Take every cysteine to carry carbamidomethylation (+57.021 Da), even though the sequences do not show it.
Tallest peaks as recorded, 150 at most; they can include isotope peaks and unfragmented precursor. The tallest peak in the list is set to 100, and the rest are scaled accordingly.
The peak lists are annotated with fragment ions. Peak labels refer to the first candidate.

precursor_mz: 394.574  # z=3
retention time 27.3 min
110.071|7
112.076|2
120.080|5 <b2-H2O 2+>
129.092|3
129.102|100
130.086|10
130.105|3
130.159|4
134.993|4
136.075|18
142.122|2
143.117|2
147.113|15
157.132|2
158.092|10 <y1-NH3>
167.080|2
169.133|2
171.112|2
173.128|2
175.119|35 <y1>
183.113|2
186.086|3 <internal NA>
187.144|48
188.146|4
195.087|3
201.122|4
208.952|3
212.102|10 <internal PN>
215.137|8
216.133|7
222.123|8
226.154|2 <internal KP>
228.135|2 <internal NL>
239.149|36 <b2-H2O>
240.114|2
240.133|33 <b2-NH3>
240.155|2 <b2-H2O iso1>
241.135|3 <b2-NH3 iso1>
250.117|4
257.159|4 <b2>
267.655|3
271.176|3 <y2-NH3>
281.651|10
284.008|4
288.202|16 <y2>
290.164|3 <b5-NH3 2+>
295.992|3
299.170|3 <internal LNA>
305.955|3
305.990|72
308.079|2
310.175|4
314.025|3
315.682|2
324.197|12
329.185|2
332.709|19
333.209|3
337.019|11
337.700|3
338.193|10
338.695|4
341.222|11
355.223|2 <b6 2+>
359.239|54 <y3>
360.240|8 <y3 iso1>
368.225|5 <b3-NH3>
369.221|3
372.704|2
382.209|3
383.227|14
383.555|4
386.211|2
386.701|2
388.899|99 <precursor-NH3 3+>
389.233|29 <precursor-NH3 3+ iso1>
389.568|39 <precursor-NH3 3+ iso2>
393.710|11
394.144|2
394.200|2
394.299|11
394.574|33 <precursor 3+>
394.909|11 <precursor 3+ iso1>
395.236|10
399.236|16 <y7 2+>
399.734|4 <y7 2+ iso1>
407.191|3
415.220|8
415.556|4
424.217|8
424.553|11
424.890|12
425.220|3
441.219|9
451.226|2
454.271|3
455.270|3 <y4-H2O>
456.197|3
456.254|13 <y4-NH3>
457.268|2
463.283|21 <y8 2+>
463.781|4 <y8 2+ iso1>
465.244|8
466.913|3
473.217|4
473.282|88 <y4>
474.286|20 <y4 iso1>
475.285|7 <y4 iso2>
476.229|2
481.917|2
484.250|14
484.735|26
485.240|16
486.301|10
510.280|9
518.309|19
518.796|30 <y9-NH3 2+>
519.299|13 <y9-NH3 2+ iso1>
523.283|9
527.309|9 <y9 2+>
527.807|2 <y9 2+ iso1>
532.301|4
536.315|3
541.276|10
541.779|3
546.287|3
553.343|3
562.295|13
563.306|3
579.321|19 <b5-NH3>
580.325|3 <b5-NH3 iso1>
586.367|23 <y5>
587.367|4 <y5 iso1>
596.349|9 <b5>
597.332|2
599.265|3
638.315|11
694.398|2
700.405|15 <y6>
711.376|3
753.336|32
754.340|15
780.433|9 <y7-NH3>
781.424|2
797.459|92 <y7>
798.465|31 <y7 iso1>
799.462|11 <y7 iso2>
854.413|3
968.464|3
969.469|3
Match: KQKPNLNAIR (confident, 99%)
Explained intensity: 52% | Protein match: Histone deacetylase 7 (HDAC7, Q8WUI4) | Location: 873-882 | Organism: Homo sapiens | Order taken from the database: none

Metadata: Species sampled: Homo sapiens. The experiment used HCD for fragmentation.